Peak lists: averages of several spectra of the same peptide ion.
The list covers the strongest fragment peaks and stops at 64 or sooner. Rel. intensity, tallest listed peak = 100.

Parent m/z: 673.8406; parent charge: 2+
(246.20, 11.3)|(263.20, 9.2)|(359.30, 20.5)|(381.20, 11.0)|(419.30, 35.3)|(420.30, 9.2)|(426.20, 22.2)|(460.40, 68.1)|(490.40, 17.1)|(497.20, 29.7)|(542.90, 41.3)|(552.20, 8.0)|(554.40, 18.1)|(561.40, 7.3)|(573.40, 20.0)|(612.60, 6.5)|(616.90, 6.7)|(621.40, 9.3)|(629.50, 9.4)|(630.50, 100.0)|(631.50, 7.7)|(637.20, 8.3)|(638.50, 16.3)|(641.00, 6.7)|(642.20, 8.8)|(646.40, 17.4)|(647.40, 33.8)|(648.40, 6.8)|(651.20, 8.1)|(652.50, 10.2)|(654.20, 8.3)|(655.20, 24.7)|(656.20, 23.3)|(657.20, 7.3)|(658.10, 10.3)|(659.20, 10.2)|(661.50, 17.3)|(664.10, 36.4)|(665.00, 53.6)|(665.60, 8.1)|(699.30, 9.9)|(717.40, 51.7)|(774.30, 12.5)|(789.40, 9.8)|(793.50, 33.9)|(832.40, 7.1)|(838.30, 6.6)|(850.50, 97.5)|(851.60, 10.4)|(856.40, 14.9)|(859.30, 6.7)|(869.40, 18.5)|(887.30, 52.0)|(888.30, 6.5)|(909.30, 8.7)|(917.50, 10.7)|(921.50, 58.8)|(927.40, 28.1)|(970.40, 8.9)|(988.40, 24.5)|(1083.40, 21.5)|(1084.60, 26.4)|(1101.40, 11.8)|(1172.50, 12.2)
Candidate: DFYAGYGITIAR
Match confidence: 99%
Not ruled out: none
Chemical formula: C63H91N15O18
Share of listed intensity explained: 62%
Residues whose order the peaks leave open: D1-F2
Interpreted peaks: 630.50 y6; 850.50 y8; 460.40 y4; 921.50 y9; 665.00 precursor-H2O++; 887.30 b8; 717.40 b6; 542.90 y10++; 793.50 y7; 497.20 b4; 1084.60 y10; 988.40 b9; 426.20 b3; 359.30 y3; 573.40 y5; 869.40 b8-H2O; 554.40 b5; 774.30 b7; 1172.50 b11; 246.20 y2; 851.60 y8 13C; 699.30 b6-H2O; 263.20 b2; 970.40 b9-H2O; 631.50 y6 13C; 832.40 y8-H2O; 888.30 b8 13C

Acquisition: The sample was taken from Schizosaccharomyces pombe. The method of fragmentation was CID. Fragment masses are of low resolution, good to about 0.5 m/z.